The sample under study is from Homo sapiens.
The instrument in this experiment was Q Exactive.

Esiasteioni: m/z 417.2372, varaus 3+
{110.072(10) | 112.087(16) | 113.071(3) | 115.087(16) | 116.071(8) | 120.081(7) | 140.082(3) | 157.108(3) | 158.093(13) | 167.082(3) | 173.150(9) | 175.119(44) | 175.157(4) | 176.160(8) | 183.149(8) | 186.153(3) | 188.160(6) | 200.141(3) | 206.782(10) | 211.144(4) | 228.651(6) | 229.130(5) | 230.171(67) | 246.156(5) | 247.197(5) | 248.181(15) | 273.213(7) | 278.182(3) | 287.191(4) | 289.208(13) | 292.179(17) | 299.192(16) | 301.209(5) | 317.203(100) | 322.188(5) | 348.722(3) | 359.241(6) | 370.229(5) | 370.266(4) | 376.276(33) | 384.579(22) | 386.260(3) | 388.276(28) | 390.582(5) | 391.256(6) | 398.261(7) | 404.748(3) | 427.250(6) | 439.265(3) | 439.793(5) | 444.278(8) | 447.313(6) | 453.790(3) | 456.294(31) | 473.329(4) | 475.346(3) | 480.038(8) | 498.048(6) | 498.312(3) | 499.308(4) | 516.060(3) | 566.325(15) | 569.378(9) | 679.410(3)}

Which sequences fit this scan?
[TMT6plex]-AS[Phospho]GRLPLAR (prob. 99%)

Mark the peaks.
ion	m/z
Imm-R-NH3	112.087
y1-H2O	157.108
y1-NH3	158.093
y1	175.119
y4²⁺	228.651
y2-NH3	229.130
whole tag	230.171
y2	246.156
a1	273.213
b4-H3PO4²⁺	292.179
b1	301.209
b5-H3PO4²⁺	348.722
y3	359.241
b2-H3PO4	370.229
precursor-H3PO4³⁺	384.579
b3-H3PO4	427.250
y4-NH3	439.265
b7-H3PO4²⁺	453.790
y4	456.294
y5	569.378

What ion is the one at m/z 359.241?
The ion y3 gives the peak at m/z 359.241; it corresponds to the last 3 residues (LAR), charge 1+.

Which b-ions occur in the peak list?
b1.